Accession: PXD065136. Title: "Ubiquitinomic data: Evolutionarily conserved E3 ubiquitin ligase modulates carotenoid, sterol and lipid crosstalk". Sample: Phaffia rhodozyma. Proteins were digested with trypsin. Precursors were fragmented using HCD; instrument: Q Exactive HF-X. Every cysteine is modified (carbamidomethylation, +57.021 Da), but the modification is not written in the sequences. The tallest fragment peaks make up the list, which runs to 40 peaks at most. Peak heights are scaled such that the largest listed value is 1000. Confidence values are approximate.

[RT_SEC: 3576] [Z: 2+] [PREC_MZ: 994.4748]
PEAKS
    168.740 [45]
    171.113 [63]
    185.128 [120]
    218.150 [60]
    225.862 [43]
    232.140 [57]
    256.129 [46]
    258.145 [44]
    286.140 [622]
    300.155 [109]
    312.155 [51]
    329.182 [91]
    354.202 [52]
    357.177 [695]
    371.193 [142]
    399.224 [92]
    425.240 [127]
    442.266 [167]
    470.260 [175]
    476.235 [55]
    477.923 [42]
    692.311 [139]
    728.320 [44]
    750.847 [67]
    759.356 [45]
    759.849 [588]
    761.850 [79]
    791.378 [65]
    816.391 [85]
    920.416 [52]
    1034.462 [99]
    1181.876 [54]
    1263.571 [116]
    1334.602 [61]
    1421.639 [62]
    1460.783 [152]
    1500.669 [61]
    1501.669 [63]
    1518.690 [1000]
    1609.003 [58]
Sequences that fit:
  ADVALPSATQNEVSEEEAK (near certain)
Modifications: none; Bonds covered: 12 of 18; Protein match: Glutamate dehydrogenase (gdhA, C6EVR5); Position in protein: 307-325; Residues whose order the peaks leave open: A1-V3, T9-Q10, S14-E15, A18-K19
Labelled peaks: 171.113 (int(VA)) | 185.128 (int(AL)) | 218.150 (y2) | 256.129 (int(PSA)) | 258.145 (a3) | 286.140 (b3) | 329.182 (y3-H2O) | 357.177 (b4) | 399.224 (int(DVAL)) | 442.266 (a5) | 470.260 (b5) | 476.235 (y4) | 692.311 (y6) | 750.847 (y14-H2O 2+) | 759.849 (y14 2+) | 791.378 (y7) | 816.391 (y15 2+) | 920.416 (y8) | 1034.462 (y9) | 1263.571 (y11) | 1334.602 (y12) | 1421.639 (y13) | 1500.669 (y14-H2O) | 1501.669 (y14-NH3) | 1518.690 (y14)